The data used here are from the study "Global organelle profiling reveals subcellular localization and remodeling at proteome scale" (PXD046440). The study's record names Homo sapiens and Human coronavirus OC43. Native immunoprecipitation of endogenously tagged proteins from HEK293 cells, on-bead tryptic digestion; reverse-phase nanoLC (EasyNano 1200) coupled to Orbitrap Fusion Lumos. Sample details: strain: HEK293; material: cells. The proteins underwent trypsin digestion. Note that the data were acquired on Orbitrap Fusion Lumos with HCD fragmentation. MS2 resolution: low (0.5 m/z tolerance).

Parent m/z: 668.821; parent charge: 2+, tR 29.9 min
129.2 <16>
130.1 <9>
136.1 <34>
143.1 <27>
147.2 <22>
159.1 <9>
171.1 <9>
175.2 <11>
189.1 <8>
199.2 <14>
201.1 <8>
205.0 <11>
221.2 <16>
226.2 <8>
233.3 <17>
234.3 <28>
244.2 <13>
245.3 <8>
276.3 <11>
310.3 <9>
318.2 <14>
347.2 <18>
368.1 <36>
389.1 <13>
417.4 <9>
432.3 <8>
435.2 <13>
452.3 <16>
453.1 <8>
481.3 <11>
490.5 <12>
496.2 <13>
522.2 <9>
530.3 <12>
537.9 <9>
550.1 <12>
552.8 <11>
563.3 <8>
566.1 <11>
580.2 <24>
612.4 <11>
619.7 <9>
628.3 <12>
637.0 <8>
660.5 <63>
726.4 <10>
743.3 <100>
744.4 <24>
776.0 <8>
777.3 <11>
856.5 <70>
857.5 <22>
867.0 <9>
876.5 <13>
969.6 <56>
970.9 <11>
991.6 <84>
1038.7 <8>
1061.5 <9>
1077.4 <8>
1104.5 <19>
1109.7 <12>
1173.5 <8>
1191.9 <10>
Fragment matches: 175.2 y1; 221.2 b2; 368.1 b3; 452.3 y3; 481.3 b4; 563.3 y4-NH3; 580.2 y4; 726.4 y5-NH3; 743.3 y5; 744.4 y5 isotope; 856.5 y6; 857.5 y6 isotope; 969.6 y7; 1173.5 y9
Interpretation: YGM(ox)LLYQNYR, 0.99
PTMs: oxidation on M3
Monoisotopic mass: 1335.6282 Da
Explained intensity: 36%
Backbone bonds with an ion: 8 of 9
Taxon: Homo sapiens
Neutral mass: 1335.627 Da